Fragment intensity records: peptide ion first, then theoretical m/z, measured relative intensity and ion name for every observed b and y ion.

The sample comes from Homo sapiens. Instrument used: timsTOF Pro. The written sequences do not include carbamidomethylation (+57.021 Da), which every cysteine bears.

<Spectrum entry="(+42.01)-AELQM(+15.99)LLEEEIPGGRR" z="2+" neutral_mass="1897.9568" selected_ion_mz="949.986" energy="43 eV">
<masses>356.182 484.240 542.316 631.276 655.400 744.360 784.442 857.444 913.485 1042.528</masses>
<heights>83 28 64 58 50 53 100 66 10 63</heights>
<ion>"b3" "b4" "y5" "b5" "y6" "b6" "y7" "b7" "y8" "y9"</ion>
</Spectrum>

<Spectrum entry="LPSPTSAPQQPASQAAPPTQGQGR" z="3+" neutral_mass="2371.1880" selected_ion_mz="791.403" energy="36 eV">
<masses>232.140 298.176 420.720 456.238 496.277 545.279 583.309 646.327 654.346 683.347 743.379 840.432 879.457 911.469 982.506 1007.516 1110.565 1175.605 1197.597 1268.634 1461.733</masses>
<heights>42 34 100 42 40 40 43 32 94 33 55 54 9 31 43 17 27 9 25 29 27</heights>
<ion>"y2" "b3" "y8^2" "y9^2" "b5" "y5" "b6" "y6" "b7" "y14^2" "y7" "y8" "b9" "y9" "y10" "b10" "y11" "b12" "y12" "y13" "b15"</ion>
</Spectrum>

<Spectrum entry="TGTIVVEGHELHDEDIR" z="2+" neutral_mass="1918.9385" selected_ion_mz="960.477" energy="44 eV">
<masses>260.124 288.203 373.208 403.230 472.277 532.273 571.345 647.299 700.388 757.409 784.358 894.468 897.442 1023.511 1026.485 1136.595 1163.544 1220.565 1273.654 1349.608 1448.676</masses>
<heights>37 100 45 37 56 98 49 66 67 86 26 24 25 44 54 25 61 13 54 53 45</heights>
<ion>"b3" "y2" "b4" "y3" "b5" "y4" "b6" "y5" "b7" "b8" "y6" "b9" "y7" "b10" "y8" "b11" "y9" "y10" "b12" "y11" "y12"</ion>
</Spectrum>

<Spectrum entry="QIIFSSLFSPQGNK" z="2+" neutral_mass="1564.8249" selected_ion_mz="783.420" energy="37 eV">
<masses>242.150 318.177 355.234 446.236 543.289 589.334 630.321 676.366 777.389 890.473 936.519 977.505 1023.551 1064.537 1120.604 1211.605 1324.690</masses>
<heights>33 53 66 11 100 35 50 42 67 57 23 53 28 52 23 28 11</heights>
<ion>"b2" "y3" "b3" "y4" "y5" "b5" "y6" "b6" "y7" "y8" "b8" "y9" "b9" "y10" "b10" "y11" "y12"</ion>
</Spectrum>

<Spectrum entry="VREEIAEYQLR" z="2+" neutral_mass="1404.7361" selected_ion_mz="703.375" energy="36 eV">
<masses>416.262 514.262 579.325 627.346 698.383 708.367 779.405 827.426 892.489 990.489 1021.531 1118.548 1150.574</masses>
<heights>88 96 24 83 51 78 23 100 87 49 40 11 13</heights>
<ion>"y3" "b4" "y4" "b5" "b6" "y5" "y6" "b7" "y7" "b8" "y8" "b9" "y9"</ion>
</Spectrum>

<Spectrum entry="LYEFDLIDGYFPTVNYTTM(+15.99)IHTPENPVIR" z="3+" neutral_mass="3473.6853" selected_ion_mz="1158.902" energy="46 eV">
<masses>277.155 406.197 484.324 531.788 668.293 762.896 781.377 824.462 894.461 901.449 925.510 1009.488 1050.033 1062.569 1066.509 1123.567 1205.099 1233.610 1275.599 1291.123 1326.122 1347.665 1376.641 1404.207 1461.721</masses>
<heights>41 20 39 100 57 58 51 43 67 28 34 33 54 48 45 34 53 20 23 49 19 45 44 89 50</heights>
<ion>"b2" "b3" "y4" "y9^2" "b5" "y13^2" "b6" "y7" "b7" "y15^2" "y8" "b8" "y18^2" "y9" "b9" "y19^2" "y20^2" "y21^2" "b21^2" "y22^2" "b22^2" "y23^2" "b11" "y24^2" "y25^2"</ion>
</Spectrum>

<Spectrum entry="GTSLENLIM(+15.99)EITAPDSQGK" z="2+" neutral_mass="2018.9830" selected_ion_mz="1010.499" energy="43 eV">
<masses>419.225 488.235 534.252 631.305 702.342 715.362 803.389 828.446 1045.516 1104.524 1305.635 1418.720 1532.762</masses>
<heights>52 55 42 100 53 69 55 60 24 81 27 26 23</heights>
<ion>"y4" "b5" "y5" "y6" "y7" "b7" "y8" "b8" "y10" "b10" "y12" "y13" "y14"</ion>
</Spectrum>

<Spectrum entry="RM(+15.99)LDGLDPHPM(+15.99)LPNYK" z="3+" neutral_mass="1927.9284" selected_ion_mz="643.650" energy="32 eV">
<masses>310.176 424.219 439.726 508.255 521.272 526.253 532.255 556.781 574.779 589.276 634.356 648.297 699.348 702.360 704.839 753.366 781.391 810.387 817.387 878.444 891.919 914.440 1051.499</masses>
<heights>23 11 22 23 25 27 22 100 21 6 18 14 10 3 21 9 14 19 75 31 15 22 3</heights>
<ion>"y2" "y3" "y7^2" "y8^2" "y4" "b9^2" "b4" "y9^2" "b10^2" "b5" "y5" "b11^2" "y12^2" "b6" "b12^2" "b13^2" "y6" "b14^2" "b7" "y7" "b15^2" "b8" "b9"</ion>
</Spectrum>

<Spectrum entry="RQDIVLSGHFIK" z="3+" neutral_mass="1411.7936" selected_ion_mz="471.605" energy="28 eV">
<masses>260.197 285.167 400.194 407.265 503.775 513.278 544.324 601.346 612.346 688.378 725.430 801.462 869.484 900.530</masses>
<heights>27 43 60 17 24 100 32 11 65 30 4 38 20 9</heights>
<ion>"y2" "b2" "b3" "y3" "b9^2" "b4" "y4" "y5" "b5" "y6" "b6" "y7" "b8" "y8"</ion>
</Spectrum>

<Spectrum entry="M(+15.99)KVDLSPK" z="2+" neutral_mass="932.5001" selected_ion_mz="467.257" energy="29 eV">
<masses>244.166 276.138 331.198 375.206 444.282 490.233 559.309 603.317 658.377 690.349 786.472 787.402</masses>
<heights>100 16 62 41 33 16 36 21 30 6 14 21</heights>
<ion>"y2" "b2" "y3" "b3" "y4" "b4" "y5" "b5" "y6" "b6" "y7" "b7"</ion>
</Spectrum>

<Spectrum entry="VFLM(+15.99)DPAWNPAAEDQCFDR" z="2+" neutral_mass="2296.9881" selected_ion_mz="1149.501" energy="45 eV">
<masses>290.146 437.214 507.264 597.245 622.291 840.331 976.460 1090.503 1208.500 1676.712</masses>
<heights>54 67 100 77 92 55 65 76 85 32</heights>
<ion>"y2" "y3" "b4" "y4" "b5" "y6" "b8" "b9" "y10" "y14"</ion>
</Spectrum>

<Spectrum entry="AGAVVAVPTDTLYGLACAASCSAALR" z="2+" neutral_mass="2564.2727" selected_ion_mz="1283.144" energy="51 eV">
<masses>299.171 359.240 398.240 469.277 568.345 764.372 1315.689</masses>
<heights>67 27 64 86 100 46 56</heights>
<ion>"b4" "y3" "b5" "b6" "b7" "y7" "b14"</ion>
</Spectrum>

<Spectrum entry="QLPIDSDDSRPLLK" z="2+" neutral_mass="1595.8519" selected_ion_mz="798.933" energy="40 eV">
<masses>242.150 339.203 626.435 713.467 828.494 943.521 1030.553 1145.580 1355.717</masses>
<heights>100 54 34 32 67 74 69 40 84</heights>
<ion>"b2" "b3" "y5" "y6" "y7" "y8" "y9" "y10" "y12"</ion>
</Spectrum>

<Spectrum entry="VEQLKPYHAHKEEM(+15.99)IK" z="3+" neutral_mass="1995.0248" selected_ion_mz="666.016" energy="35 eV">
<masses>229.118 260.197 357.177 397.210 407.232 465.739 470.261 498.269 501.258 536.275 665.317 666.365 699.845 730.886 763.893 793.412 820.435 868.925 884.464 925.467 948.985 995.531 1301.631</masses>
<heights>53 76 67 9 50 44 49 62 50 100 20 41 98 57 76 58 37 60 70 43 46 43 37</heights>
<ion>"b2" "y2" "b3" "y6^2" "y3" "y7^2" "b4" "b8^2" "y8^2" "y4" "y5" "b11^2" "y11^2" "b12^2" "y12^2" "y6" "y13^2" "b14^2" "y14^2" "b15^2" "y15^2" "b8" "y10"</ion>
</Spectrum>